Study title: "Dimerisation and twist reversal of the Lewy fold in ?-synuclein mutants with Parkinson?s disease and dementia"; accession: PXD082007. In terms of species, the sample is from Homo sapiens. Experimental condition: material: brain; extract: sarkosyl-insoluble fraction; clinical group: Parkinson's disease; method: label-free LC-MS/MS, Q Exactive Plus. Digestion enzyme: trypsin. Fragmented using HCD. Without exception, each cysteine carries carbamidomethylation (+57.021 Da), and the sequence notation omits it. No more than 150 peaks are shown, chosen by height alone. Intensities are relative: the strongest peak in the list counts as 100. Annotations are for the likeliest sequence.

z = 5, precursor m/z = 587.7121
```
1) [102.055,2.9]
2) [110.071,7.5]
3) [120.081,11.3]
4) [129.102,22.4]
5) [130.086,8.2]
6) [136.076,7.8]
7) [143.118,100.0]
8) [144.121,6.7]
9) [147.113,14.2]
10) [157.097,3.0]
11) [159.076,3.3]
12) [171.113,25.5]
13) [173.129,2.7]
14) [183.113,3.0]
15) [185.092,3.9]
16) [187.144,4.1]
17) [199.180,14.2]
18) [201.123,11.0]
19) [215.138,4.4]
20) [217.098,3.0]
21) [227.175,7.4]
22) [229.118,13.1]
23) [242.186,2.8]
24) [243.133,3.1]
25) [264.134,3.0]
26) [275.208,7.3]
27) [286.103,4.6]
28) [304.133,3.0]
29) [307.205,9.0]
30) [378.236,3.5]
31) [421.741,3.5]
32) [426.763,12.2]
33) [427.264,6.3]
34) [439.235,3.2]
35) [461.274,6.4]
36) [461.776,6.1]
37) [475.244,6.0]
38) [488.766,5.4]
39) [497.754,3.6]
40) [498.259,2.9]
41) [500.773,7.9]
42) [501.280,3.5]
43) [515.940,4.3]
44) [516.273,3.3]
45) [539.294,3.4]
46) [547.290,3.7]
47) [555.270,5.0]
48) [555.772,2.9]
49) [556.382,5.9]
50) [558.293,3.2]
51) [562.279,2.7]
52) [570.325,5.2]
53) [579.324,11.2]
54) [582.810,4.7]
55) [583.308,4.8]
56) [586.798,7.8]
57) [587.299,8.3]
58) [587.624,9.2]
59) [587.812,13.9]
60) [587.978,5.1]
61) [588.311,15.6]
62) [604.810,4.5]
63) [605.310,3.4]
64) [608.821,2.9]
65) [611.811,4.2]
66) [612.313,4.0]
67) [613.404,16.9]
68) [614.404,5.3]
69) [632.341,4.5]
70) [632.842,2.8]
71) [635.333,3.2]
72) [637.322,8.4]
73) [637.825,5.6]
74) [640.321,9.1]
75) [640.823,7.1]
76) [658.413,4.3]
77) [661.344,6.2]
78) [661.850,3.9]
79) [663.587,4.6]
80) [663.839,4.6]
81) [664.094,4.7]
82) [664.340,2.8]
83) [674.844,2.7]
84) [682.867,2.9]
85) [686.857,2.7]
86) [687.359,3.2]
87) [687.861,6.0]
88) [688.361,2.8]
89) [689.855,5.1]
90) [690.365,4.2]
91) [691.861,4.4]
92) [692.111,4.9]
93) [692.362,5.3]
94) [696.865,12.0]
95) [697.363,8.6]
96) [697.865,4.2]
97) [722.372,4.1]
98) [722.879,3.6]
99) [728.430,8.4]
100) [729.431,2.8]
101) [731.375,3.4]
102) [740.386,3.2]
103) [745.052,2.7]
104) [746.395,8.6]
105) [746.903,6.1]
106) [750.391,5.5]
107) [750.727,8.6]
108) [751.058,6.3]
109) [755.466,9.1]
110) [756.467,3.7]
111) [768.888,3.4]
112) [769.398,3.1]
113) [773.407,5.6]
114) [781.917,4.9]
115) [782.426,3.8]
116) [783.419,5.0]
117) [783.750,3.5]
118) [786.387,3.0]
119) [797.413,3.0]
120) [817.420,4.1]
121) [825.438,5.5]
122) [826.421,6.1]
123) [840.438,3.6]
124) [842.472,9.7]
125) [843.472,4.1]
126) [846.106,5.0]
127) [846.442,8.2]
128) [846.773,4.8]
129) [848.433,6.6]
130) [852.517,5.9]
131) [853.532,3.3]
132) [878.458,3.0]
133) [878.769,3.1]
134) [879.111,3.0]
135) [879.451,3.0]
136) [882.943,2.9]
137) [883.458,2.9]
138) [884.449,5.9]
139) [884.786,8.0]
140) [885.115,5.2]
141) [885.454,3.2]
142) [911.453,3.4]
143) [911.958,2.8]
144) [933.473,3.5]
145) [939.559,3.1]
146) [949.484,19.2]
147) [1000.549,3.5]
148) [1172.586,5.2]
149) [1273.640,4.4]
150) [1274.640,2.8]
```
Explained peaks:
ion	m/z
y1	147.113
y2	275.208
y5	556.382
y6	613.404
y6++	307.205
y7	728.430
y8	842.472
y8++	421.741
y10	1000.549
y10++	500.773
y11++	558.293
y12	1172.586
y13	1273.640
y13++	637.322
y14++	686.857
y15++	722.372
y22+++	750.391
y23+++	783.419
y25+++	846.106
y26+++	884.449
b2	171.113
b11++	583.308
b13++	696.865
b14++	746.395
b15++	781.917
y1-H2O	129.102
y1-NH3	130.086
y8-NH3	825.438
b13-H2O++	687.861
b15-NH3++	773.407
a2	143.118
VG internal	157.097
TG internal	159.076
TV-CO internal	173.129
TV-H2O internal	183.113
II-CO internal	199.180
TV internal	201.123
II internal	227.175
ID internal	229.118
LK internal	242.186
immonium E	102.055
immonium H	110.071
a2 isotope	144.121
y6 isotope	614.404
y13++ isotope	637.825
y14++ isotope	687.359
b13-H2O++ isotope	688.361
b13++ isotope	697.363
b13++ 2nd isotope	697.865
y15++ isotope	722.879
y7 isotope	729.431
b14++ isotope	746.903
y22+++ isotope	750.727
y22+++ 2nd isotope	751.058
y23+++ isotope	783.750
y8 isotope	843.472
y25+++ isotope	846.442
y25+++ 2nd isotope	846.773
y26+++ isotope	884.786
y26+++ 2nd isotope	885.115
y26+++ 3rd isotope	885.454
y13 isotope	1274.640
Possible peptides:
1. GIIDSTVGEHRQVVAVTGDGTNDGPALKK (0.99)
Molecular formula: C124H208N38O44 | Calculated mass: 2933.5207 Da | Precursor error: +1.2 ppm | Bonds covered: 19 of 28 | Protein: Plasma membrane calcium-transporting ATPase 4 (ATP2B4, P23634) | Location: 767-795 | Species: Homo sapiens | Neutral mass: 2933.524 Da | Order not fixed by the main ion series: G1-I2, S5-T6, G8-R11, Q12-V13, G20-T21, P25-L27